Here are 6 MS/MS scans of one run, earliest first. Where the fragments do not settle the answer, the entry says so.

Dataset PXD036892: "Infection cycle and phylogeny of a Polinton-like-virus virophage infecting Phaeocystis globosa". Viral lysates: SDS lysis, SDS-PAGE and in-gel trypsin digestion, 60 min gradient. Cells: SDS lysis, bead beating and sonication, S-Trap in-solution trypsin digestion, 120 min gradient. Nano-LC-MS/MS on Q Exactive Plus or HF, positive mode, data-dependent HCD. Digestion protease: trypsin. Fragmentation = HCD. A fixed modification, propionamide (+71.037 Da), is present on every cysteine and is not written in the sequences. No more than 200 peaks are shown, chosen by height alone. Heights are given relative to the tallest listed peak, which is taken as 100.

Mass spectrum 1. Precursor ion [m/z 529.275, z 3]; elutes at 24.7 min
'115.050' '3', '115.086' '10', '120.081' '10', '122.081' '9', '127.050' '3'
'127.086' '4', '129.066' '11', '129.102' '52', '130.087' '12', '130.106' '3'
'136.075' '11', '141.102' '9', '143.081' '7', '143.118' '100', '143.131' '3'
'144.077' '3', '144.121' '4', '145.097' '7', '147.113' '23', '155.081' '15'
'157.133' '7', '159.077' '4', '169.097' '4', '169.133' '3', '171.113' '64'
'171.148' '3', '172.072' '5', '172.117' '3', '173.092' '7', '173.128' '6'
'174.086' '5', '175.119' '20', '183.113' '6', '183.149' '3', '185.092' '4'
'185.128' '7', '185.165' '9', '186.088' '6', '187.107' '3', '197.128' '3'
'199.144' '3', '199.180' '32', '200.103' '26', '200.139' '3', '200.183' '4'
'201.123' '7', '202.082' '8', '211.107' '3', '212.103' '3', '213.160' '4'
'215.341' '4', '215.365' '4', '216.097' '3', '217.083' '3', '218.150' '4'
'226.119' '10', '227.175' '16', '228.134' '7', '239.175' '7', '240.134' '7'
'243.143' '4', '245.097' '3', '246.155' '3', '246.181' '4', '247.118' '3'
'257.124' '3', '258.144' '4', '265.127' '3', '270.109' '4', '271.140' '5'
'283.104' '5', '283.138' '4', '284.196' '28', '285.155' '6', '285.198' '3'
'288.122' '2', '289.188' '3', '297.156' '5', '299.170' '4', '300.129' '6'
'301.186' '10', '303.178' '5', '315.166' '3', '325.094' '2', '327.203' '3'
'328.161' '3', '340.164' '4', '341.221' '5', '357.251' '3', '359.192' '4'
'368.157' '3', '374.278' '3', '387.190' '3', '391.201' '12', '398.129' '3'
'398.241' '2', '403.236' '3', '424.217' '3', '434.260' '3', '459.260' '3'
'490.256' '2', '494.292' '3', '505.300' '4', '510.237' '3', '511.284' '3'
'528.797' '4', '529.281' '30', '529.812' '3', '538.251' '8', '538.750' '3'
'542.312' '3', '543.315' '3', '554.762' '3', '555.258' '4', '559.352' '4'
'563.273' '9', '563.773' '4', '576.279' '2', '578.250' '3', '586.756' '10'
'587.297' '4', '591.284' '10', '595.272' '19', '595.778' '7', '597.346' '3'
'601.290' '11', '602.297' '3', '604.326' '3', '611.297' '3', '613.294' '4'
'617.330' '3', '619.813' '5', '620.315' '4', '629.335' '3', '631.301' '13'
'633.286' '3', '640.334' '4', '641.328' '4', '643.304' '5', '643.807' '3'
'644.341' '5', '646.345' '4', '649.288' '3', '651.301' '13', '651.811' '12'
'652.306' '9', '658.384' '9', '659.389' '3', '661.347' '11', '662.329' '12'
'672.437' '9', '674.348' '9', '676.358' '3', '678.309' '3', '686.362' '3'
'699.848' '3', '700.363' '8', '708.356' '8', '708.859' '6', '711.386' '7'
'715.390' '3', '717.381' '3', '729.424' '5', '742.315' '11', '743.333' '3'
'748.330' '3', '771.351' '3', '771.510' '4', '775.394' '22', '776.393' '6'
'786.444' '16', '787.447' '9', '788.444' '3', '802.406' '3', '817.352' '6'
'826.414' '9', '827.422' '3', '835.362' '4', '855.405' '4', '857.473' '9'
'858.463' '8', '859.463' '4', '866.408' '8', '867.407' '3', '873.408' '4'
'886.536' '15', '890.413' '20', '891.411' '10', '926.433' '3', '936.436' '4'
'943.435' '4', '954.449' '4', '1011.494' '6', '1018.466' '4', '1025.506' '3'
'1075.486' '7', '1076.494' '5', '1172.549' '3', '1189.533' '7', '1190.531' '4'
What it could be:
1. AVLLNGQDNGGRPM[Oxidation]K: 0.90
2. AVLLNGQDNGGRP[Oxidation]MK: 0.10
Neutral mass: 1584.803 Da
Residues the ladder does not order: A1-V2, G11-R12, P13-M14
Fragment assignments (best match): 147.113 y1+ | 391.201 y3+ | 604.326 y5+ | 661.347 y6+ | 775.394 y7+ | 890.413 y8+ | 1018.466 y9+ | 1075.486 y10+ | 538.251 y10++ | 1189.533 y11+ | 595.272 y11++ | 651.811 y12++ | 708.356 y13++ | 171.113 b2+ | 284.196 b3+ | 129.102 y1-H2O+ | 130.087 y1-NH3+ | 327.203 y3-CH4SO+ | 587.297 y5-NH3+ | 597.346 y6-CH4SO+ | 711.386 y7-CH4SO+ | 826.414 y8-CH4SO+ | 1011.494 y10-CH4SO+ | 563.273 y11-CH4SO++ | 586.756 y11-NH3++ | 619.813 y12-CH4SO++ | 643.304 y12-NH3++ | 676.358 y13-CH4SO++ | 699.848 y13-NH3++ | 494.292 b5-NH3+ | 143.118 a2+ | 285.155 internal-LNG | 300.129 internal-NGQ | 398.241 internal-LLNG | 130.106 y1-H2O+ isotope | 144.121 a2+ isotope | 172.117 b2+ isotope | 285.198 b3+ isotope | 538.750 y10++ isotope | 563.773 y11-CH4SO++ isotope | 595.778 y11++ isotope | 620.315 y12-CH4SO++ isotope | 643.807 y12-NH3++ isotope | 708.859 y13++ isotope | 776.393 y7+ isotope | 827.422 y8-CH4SO+ isotope | 891.411 y8+ isotope | 1076.494 y10+ isotope | 1190.531 y11+ isotope

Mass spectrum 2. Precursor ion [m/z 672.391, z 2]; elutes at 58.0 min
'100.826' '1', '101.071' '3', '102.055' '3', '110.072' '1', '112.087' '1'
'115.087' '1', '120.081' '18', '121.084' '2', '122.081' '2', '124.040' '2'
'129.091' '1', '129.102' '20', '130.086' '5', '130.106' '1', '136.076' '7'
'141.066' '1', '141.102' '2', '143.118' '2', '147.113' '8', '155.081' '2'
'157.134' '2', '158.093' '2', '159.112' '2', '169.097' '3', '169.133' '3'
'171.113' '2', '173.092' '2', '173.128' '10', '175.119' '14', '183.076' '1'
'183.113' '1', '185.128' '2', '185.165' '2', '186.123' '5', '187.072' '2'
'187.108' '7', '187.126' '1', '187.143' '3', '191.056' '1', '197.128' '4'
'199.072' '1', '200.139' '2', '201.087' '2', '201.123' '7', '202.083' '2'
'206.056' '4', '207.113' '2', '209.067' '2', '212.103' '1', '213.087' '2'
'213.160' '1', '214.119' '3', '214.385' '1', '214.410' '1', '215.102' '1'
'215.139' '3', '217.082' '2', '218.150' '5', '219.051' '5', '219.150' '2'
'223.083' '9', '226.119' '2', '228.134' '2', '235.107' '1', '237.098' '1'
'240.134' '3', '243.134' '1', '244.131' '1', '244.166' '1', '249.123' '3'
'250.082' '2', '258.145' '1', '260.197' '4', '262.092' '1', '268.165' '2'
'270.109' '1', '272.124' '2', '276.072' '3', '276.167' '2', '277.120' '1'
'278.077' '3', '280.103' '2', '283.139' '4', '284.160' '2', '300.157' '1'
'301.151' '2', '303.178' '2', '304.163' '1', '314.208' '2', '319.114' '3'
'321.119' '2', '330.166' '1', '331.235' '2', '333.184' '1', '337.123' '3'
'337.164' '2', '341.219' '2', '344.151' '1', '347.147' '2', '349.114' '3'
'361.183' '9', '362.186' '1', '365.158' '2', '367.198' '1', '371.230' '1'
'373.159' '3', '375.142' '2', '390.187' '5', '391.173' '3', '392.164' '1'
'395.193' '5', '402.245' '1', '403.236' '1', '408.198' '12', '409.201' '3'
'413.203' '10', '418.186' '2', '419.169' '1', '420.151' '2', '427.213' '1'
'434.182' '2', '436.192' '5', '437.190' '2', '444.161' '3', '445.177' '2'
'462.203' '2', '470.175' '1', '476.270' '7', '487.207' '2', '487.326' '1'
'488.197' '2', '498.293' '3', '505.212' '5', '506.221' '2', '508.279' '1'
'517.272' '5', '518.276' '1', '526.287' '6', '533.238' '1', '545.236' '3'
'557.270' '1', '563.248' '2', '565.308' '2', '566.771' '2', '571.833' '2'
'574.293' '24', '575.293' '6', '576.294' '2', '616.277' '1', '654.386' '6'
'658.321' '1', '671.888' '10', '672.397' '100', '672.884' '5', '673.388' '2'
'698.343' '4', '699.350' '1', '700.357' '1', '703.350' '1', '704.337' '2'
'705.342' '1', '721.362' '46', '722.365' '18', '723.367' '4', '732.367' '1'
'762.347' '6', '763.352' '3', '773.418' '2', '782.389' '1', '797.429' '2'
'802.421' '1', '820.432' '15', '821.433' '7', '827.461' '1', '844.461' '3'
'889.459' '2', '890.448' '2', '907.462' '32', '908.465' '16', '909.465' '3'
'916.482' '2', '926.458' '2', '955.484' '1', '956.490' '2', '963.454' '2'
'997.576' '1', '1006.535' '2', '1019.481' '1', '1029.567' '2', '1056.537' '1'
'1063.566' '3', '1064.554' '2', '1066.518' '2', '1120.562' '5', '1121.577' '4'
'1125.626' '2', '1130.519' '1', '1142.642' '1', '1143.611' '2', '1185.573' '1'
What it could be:
1. SILLDRELGQAK via the M+1 peak: 0.55
2. something else: 0.45
Neutral mass: 1342.767 Da (M+1 peak)
Fragment assignments: 147.113 y1+ | 218.150 y2+ | 916.482 y8+ | 1029.567 y9+ | 1142.642 y10+ | 571.833 y10++ | 201.123 b2+ | 314.208 b3+ | 827.461 b7+ | 1125.626 b10+ | 129.102 y1-H2O+ | 130.086 y1-NH3+ | 200.139 y2-H2O+ | 183.113 b2-H2O+ | 173.128 a2+ | 671.888 prec++ | 101.071 Imm-Q | 102.055 Imm-E | 112.087 Imm-R-NH3 | 130.106 y1-H2O+ isotope

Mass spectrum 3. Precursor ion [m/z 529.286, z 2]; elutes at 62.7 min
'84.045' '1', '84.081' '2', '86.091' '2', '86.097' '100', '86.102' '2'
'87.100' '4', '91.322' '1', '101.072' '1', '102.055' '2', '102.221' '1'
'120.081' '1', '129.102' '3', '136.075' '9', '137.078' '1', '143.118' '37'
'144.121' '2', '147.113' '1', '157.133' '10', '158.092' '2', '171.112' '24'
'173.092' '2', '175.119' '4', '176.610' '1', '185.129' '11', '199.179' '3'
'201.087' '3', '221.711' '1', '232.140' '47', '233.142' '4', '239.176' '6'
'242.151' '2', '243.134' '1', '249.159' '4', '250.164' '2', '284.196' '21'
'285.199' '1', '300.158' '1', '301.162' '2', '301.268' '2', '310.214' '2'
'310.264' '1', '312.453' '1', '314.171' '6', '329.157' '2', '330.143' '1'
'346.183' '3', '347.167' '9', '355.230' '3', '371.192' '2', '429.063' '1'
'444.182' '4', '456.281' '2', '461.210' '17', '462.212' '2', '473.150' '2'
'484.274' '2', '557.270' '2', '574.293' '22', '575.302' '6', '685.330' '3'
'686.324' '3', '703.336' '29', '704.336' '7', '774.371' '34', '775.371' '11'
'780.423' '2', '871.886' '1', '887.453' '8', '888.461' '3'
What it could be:
1. GLLAEINN[Deamidated]GR: 0.99
Neutral mass: 1056.557 Da
Residues the ladder does not order: G1-L2
Fragment assignments: 175.119 y1+ | 232.140 y2+ | 347.167 y3+ | 461.210 y4+ | 574.293 y5+ | 703.336 y6+ | 774.371 y7+ | 887.453 y8+ | 171.112 b2+ | 284.196 b3+ | 355.230 b4+ | 484.274 b5+ | 158.092 y1-NH3+ | 329.157 y3-H2O+ | 330.143 y3-NH3+ | 444.182 y4-NH3+ | 557.270 y5-NH3+ | 685.330 y6-H2O+ | 143.118 a2+ | 456.281 a5+ | 157.133 internal-LA-CO | 173.092 internal-AE-CO | 185.129 internal-LA | 201.087 internal-AE | 243.134 internal-EI | 314.171 internal-LAE | 84.045 Imm-E-H2O | 86.097 Imm-L/I | 102.055 Imm-E | 87.100 Imm-L/I isotope | 144.121 a2+ isotope | 233.142 y2+ isotope | 285.199 b3+ isotope | 462.212 y4+ isotope | 704.336 y6+ isotope | 775.371 y7+ isotope | 888.461 y8+ isotope

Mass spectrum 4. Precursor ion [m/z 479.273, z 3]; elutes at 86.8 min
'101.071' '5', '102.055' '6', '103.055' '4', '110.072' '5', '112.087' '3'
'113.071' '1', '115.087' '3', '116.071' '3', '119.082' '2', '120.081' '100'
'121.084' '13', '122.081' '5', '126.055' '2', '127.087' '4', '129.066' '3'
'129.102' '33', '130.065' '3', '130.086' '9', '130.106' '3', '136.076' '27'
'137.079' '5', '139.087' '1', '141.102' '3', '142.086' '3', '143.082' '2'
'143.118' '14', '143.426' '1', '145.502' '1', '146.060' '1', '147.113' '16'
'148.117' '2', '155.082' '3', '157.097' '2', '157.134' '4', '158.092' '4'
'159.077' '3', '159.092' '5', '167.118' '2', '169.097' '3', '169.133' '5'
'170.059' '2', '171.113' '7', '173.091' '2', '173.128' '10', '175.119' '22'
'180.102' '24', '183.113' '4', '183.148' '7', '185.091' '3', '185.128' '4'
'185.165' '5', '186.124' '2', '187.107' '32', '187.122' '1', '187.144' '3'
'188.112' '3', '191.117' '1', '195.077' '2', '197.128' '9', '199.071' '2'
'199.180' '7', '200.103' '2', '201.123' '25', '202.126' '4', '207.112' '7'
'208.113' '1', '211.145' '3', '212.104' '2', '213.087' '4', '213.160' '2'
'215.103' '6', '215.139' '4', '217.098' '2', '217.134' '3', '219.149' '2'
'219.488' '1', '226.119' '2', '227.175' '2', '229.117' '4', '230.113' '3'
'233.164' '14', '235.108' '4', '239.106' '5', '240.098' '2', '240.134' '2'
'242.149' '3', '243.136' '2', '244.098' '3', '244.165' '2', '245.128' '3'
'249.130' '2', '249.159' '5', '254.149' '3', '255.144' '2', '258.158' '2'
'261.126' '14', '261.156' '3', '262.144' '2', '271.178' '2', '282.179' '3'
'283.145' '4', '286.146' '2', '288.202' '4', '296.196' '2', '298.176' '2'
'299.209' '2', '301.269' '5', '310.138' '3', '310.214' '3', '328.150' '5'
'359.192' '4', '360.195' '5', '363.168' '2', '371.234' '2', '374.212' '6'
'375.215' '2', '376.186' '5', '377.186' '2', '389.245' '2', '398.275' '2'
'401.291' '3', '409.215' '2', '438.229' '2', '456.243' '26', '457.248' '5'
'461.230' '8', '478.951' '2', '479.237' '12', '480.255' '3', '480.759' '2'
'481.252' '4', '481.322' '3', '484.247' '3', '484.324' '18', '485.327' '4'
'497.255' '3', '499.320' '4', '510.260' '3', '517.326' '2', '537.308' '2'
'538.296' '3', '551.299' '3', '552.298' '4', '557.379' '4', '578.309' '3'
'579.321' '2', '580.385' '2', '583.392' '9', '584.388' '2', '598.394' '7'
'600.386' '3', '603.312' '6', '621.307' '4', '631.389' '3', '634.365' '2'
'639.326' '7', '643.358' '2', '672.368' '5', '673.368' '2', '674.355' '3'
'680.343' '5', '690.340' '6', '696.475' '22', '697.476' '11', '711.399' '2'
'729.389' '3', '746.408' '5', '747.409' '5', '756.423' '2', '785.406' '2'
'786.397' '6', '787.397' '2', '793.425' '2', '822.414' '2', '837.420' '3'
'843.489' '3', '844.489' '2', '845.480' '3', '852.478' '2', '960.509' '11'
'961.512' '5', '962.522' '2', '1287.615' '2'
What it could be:
1. KVAVTVFSFPPDK via the M+1 peak: 0.99
Neutral mass: 1434.797 Da (M+1 peak)
Residues the ladder does not order: K1-A3
Fragment assignments: 147.113 y1+ | 262.144 y2+ | 359.192 y3+ | 180.102 y3++ | 456.243 y4+ | 603.312 y5+ | 690.340 y6+ | 837.420 y7+ | 299.209 b3+ | 398.275 b4+ | 499.320 b5+ | 598.394 b6+ | 129.102 y1-H2O+ | 130.086 y1-NH3+ | 438.229 y4-H2O+ | 510.260 y9-H2O++ | 211.145 b2-NH3+ | 282.179 b3-NH3+ | 141.102 b3-H2O++ | 481.322 b5-H2O+ | 580.385 b6-H2O+ | 310.138 internal-PPD | 120.081 Imm-F | 121.084 Imm-F isotope | 130.106 y1-H2O+ isotope | 148.117 y1+ isotope | 457.248 y4+ isotope

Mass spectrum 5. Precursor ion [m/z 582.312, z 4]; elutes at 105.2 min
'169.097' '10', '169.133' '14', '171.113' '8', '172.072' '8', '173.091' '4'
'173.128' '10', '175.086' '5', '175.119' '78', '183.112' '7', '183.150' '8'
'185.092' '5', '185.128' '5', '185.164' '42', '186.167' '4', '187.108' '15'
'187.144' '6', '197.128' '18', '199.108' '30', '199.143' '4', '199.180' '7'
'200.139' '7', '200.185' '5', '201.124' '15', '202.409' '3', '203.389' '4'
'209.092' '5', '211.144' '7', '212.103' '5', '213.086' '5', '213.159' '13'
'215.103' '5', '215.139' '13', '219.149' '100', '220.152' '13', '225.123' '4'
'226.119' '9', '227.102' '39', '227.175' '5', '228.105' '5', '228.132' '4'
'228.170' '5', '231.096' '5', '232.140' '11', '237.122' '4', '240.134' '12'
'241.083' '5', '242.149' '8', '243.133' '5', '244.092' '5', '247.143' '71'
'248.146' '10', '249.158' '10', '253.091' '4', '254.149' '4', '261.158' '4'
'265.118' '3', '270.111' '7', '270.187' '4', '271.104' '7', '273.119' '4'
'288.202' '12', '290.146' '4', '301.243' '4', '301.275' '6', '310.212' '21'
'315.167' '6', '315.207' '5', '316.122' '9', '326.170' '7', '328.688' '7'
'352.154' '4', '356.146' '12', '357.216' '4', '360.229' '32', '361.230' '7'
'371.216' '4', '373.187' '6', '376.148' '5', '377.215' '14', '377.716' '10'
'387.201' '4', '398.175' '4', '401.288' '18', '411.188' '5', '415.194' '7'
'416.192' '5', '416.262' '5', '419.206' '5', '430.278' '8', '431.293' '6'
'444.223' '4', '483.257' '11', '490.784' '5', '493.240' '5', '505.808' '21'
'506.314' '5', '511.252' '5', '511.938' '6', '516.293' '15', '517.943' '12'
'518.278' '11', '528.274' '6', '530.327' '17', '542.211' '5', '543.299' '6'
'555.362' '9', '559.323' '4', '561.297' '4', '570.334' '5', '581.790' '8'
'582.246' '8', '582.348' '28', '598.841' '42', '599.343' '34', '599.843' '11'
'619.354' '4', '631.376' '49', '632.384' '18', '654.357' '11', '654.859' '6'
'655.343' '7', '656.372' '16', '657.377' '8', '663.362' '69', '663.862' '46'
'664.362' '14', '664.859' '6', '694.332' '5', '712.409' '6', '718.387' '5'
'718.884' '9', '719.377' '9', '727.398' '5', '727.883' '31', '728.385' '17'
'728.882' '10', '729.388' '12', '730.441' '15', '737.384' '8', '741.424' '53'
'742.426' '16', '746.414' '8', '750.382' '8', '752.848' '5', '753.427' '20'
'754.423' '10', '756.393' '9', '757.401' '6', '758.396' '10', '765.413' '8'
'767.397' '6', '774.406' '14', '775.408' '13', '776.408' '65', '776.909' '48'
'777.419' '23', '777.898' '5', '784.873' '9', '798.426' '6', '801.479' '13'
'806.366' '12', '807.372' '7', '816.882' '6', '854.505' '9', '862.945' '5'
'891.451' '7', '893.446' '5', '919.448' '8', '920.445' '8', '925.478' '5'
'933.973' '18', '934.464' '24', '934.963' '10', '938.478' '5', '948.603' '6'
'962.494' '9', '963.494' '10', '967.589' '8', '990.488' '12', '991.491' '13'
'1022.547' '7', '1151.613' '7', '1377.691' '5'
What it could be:
1. FVLVGSGNPEEGELRPQLLDR via the M+1 peak: 0.98
Neutral mass: 2325.219 Da (M+1 peak)
Residues the ladder does not order: F1-V2, G5-N8, L14-R15, P16-L19
Fragment assignments: 175.119 y1+ | 290.146 y2+ | 741.424 y6+ | 371.216 y6++ | 505.808 y8++ | 570.334 y9++ | 598.841 y10++ | 663.362 y11++ | 727.883 y12++ | 776.408 y13++ | 517.943 y13+++ | 933.973 y17++ | 247.143 b2+ | 360.229 b3+ | 774.406 b8+ | 273.119 y2-NH3+ | 654.357 y11-H2O++ | 718.884 y12-H2O++ | 719.377 y12-NH3++ | 767.397 y13-H2O++ | 219.149 a2+ | 746.414 a8+ | 172.072 internal-GN | 185.164 internal-VL-CO | 199.108 internal-PE-CO | 199.180 internal-LL-CO | 209.092 internal-PE-H2O | 212.103 internal-NP | 213.159 internal-VL | 215.139 internal-EL-CO | 225.123 internal-EL-H2O | 226.119 internal-PQ | 227.102 internal-PE | 227.175 internal-LL | 242.149 internal-QL | 243.133 internal-EL | 316.122 internal-GSGN | 356.146 internal-PEE | 542.211 internal-PEEGE | 186.167 internal-VL-CO isotope | 220.152 a2+ isotope | 228.105 internal-PE isotope | 248.146 b2+ isotope | 361.230 b3+ isotope | 506.314 y8++ isotope | 518.278 y13+++ isotope | 599.343 y10++ isotope | 599.843 y10++ 2nd isotope | 654.859 y11-H2O++ isotope | 663.862 y11++ isotope | 664.362 y11++ 2nd isotope | 664.859 y11++ 3rd isotope | 728.385 y12++ isotope | 728.882 y12++ 2nd isotope | 729.388 y12++ 3rd isotope | 742.426 y6+ isotope | 775.408 b8+ isotope | 776.909 y13++ isotope

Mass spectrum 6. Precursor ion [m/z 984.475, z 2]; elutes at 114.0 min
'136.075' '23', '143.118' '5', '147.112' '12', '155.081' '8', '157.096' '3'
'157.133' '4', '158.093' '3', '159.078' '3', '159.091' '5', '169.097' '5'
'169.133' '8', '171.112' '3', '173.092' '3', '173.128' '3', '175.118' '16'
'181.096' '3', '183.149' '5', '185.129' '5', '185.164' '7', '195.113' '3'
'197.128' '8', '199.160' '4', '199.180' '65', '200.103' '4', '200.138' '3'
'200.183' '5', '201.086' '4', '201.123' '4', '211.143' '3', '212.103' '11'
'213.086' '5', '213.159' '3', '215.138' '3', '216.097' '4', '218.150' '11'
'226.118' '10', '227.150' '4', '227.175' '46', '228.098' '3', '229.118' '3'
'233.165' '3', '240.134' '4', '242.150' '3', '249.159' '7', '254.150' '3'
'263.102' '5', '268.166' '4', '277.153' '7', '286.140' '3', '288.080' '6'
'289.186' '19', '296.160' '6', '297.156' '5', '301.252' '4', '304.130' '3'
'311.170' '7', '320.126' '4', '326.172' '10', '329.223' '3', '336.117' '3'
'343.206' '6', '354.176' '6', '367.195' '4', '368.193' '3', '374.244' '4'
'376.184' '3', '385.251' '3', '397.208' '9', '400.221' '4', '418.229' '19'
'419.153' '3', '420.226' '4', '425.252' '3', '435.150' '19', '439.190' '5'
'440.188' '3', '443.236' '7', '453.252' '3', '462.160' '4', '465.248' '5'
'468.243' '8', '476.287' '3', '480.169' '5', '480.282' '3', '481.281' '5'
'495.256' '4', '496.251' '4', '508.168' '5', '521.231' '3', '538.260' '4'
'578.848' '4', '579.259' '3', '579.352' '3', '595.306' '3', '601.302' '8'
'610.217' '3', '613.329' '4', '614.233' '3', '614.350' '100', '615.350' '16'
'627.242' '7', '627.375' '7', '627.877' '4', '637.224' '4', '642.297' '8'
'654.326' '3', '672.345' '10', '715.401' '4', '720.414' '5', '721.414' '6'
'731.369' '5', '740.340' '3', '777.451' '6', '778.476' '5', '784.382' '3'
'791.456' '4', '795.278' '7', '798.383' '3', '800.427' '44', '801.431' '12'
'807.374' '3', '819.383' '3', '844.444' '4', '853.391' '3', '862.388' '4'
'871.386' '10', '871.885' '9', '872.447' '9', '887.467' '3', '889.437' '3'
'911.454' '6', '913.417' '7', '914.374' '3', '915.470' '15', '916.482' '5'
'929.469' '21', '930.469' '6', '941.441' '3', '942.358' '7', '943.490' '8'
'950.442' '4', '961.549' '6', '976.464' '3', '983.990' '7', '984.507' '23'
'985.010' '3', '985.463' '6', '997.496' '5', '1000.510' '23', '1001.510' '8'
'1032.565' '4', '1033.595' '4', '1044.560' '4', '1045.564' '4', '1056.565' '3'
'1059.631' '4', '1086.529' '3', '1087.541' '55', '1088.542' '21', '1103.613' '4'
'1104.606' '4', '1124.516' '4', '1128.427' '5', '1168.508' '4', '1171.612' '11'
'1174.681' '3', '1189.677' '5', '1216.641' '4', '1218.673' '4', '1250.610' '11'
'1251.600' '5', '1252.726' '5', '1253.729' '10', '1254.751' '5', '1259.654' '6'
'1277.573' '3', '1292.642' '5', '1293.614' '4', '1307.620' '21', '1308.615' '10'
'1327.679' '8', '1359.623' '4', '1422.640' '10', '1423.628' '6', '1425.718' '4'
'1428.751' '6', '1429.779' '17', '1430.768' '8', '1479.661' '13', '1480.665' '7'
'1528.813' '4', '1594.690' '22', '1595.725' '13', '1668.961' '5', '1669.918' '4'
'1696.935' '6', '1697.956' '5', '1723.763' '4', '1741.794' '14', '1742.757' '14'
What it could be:
1. IIFN[Deamidated]GDGYSAEWPVEAAK: 0.99
Neutral mass: 1966.935 Da
Residues the ladder does not order: P13-V14
Fragment assignments: 147.112 y1+ | 218.150 y2+ | 289.186 y3+ | 418.229 y4+ | 614.350 y6+ | 800.427 y7+ | 929.469 y8+ | 1000.510 y9+ | 1087.541 y10+ | 1250.610 y11+ | 1307.620 y12+ | 1422.640 y13+ | 1479.661 y14+ | 740.340 y14++ | 1594.690 y15+ | 871.386 y16++ | 227.175 b2+ | 374.244 b3+ | 1168.508 b11+ | 200.138 y2-H2O+ | 201.123 y2-NH3+ | 400.221 y4-H2O+ | 911.454 y8-H2O+ | 1723.763 y16-H2O+ | 862.388 y16-H2O++ | 199.180 a2+ | 159.078 internal-SA | 169.133 internal-PV-CO | 173.092 internal-AE-CO | 197.128 internal-PV | 201.086 internal-AE | 229.118 internal-VE | 263.102 internal-FN[Deamidated] | 288.080 internal-N[Deamidated]GD | 320.126 internal-FN[Deamidated]G | 326.172 internal-PVE | 336.117 internal-DGY | 376.184 internal-IFN[Deamidated] | 397.208 internal-PVEA | 435.150 internal-FN[Deamidated]GD | 468.243 internal-PVEAA | 136.075 Imm-Y | 159.091 Imm-W | 200.183 a2+ isotope | 615.350 y6+ isotope | 801.431 y7+ isotope | 871.885 y16++ isotope | 930.469 y8+ isotope | 1001.510 y9+ isotope | 1088.542 y10+ isotope | 1308.615 y12+ isotope | 1480.665 y14+ isotope